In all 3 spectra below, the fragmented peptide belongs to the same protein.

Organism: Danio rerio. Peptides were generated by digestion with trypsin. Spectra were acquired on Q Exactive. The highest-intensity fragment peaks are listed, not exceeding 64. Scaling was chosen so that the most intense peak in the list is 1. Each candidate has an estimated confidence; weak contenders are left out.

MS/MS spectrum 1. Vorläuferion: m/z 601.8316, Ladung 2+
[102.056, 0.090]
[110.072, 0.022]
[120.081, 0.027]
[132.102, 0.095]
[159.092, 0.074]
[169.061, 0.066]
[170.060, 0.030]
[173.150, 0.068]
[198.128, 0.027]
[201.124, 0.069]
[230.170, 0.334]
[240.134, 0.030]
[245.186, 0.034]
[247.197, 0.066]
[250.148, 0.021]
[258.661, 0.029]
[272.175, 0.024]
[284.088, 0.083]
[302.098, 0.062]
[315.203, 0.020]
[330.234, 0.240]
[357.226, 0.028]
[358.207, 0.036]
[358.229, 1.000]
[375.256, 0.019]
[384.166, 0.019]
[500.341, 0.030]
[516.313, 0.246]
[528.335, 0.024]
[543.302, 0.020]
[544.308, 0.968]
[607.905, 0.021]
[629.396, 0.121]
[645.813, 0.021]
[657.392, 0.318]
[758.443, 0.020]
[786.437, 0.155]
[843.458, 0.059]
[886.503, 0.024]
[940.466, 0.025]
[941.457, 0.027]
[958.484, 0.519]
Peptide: [TMT6plex]-QWIEGDLL, 0.99
Assigned peaks:
[102.056, 0.090] immonium E
[110.072, 0.022] n/a
[120.081, 0.027] n/a
[132.102, 0.095] y1
[159.092, 0.074] immonium W
[169.061, 0.066] n/a
[170.060, 0.030] n/a
[173.150, 0.068] n/a
[198.128, 0.027] n/a
[201.124, 0.069] n/a
[230.170, 0.334] whole tag
[240.134, 0.030] n/a
[245.186, 0.034] y2
[247.197, 0.066] n/a
[250.148, 0.021] n/a
[258.661, 0.029] n/a
[272.175, 0.024] n/a
[284.088, 0.083] internal EGD-H2O
[302.098, 0.062] internal EGD
[315.203, 0.020] n/a
[330.234, 0.240] a1
[357.226, 0.028] n/a
[358.207, 0.036] n/a
[358.229, 1.000] b1
[375.256, 0.019] n/a
[384.166, 0.019] n/a
[500.341, 0.030] n/a
[516.313, 0.246] a2
[528.335, 0.024] n/a
[543.302, 0.020] n/a
[544.308, 0.968] b2
[607.905, 0.021] n/a
[629.396, 0.121] a3
[645.813, 0.021] n/a
[657.392, 0.318] b3
[758.443, 0.020] a4
[786.437, 0.155] b4
[843.458, 0.059] b5
[886.503, 0.024] n/a
[940.466, 0.025] b6-H2O
[941.457, 0.027] b6-NH3
[958.484, 0.519] b6

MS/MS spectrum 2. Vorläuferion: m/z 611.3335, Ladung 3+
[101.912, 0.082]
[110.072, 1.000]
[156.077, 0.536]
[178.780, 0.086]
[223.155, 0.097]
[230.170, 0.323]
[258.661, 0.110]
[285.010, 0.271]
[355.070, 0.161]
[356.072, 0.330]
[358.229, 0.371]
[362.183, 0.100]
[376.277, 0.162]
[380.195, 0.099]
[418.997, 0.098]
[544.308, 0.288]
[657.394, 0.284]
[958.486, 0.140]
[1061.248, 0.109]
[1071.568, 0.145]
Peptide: [TMT6plex]-QWIEGDLLHLEIH, 0.99
Assigned peaks:
[101.912, 0.082] n/a
[110.072, 1.000] immonium H
[156.077, 0.536] y1
[178.780, 0.086] n/a
[223.155, 0.097] n/a
[230.170, 0.323] whole tag
[258.661, 0.110] n/a
[285.010, 0.271] n/a
[355.070, 0.161] n/a
[356.072, 0.330] n/a
[358.229, 0.371] b1
[362.183, 0.100] n/a
[376.277, 0.162] n/a
[380.195, 0.099] y3-H2O
[418.997, 0.098] n/a
[544.308, 0.288] b2
[657.394, 0.284] b3
[958.486, 0.140] b6
[1061.248, 0.109] n/a
[1071.568, 0.145] b7

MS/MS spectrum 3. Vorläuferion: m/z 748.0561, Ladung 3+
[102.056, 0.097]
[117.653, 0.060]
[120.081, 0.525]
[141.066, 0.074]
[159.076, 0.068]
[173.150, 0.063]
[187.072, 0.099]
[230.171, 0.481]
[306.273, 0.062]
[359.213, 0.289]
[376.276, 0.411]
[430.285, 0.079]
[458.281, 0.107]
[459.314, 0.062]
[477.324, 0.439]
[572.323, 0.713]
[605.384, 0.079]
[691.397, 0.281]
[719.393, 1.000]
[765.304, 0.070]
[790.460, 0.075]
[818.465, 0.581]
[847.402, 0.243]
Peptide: [TMT6plex]-EVNFVIGEEFDEQTK[TMT6plex], 0.99
Assigned peaks:
[102.056, 0.097] immonium E
[117.653, 0.060] n/a
[120.081, 0.525] immonium F
[141.066, 0.074] n/a
[159.076, 0.068] internal GE-CO
[173.150, 0.063] n/a
[187.072, 0.099] internal GE
[230.171, 0.481] whole tag
[306.273, 0.062] n/a
[359.213, 0.289] b1
[376.276, 0.411] y1
[430.285, 0.079] a2
[458.281, 0.107] b2
[459.314, 0.062] y2-H2O
[477.324, 0.439] y2
[572.323, 0.713] b3
[605.384, 0.079] y3
[691.397, 0.281] a4
[719.393, 1.000] b4
[765.304, 0.070] n/a
[790.460, 0.075] n/a
[818.465, 0.581] b5
[847.402, 0.243] n/a

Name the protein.
Cellular retinol-binding protein type II (rbp2a, Q8UVG6).

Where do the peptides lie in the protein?
EVNFVIGEEFDEQTK (62-76), QWIEGDLL (109-116), QWIEGDLLHLEIH (109-121).

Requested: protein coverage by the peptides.
They cover 21% of the protein, 28 of its 135 residues.